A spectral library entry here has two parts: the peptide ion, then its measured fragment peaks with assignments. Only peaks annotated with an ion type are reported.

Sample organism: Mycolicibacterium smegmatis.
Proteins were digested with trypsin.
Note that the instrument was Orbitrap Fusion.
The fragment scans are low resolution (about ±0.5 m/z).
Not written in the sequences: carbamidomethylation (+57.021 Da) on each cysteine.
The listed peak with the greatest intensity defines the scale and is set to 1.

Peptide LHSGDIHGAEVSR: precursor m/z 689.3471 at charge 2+
1127.65 (1.000) y11
251.18 (0.957) b2
632.97 (0.635) y12²⁺
618.40 (0.516) y6
1128.55 (0.375) y11 M+1
755.38 (0.367) y7
564.48 (0.363) y11²⁺
680.55 (0.342) p-H2O²⁺
868.50 (0.328) y8
1040.60 (0.313) y10
510.21 (0.264) b5
223.14 (0.222) a2
338.30 (0.177) b3
1041.57 (0.142) y10 M+1
320.13 (0.124) b3-H2O
378.18 (0.123) y7²⁺ or b4-NH3
361.14 (0.119) y3
1110.56 (0.115) y11-NH3
175.15 (0.113) y1
1109.62 (0.100) y11-H2O
492.53 (0.090) y9²⁺
561.46 (0.076) y5
ID confidence: almost certain

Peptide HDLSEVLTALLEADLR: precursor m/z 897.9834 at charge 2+
253.05 (1.000) b2
288.24 (0.863) y2
348.21 (0.501) b3-H2O
175.21 (0.435) y1
366.21 (0.377) b3
900.50 (0.283) y8
829.45 (0.282) y7 or y15²⁺
681.43 (0.281) b6
1429.82 (0.270) y13
1114.61 (0.268) y10
1001.57 (0.258) y9
1213.78 (0.252) y11
582.40 (0.230) b5
794.39 (0.218) b7
1002.57 (0.200) y9 M+1
474.23 (0.198) y4
663.34 (0.195) b6-H2O
ID confidence: almost certain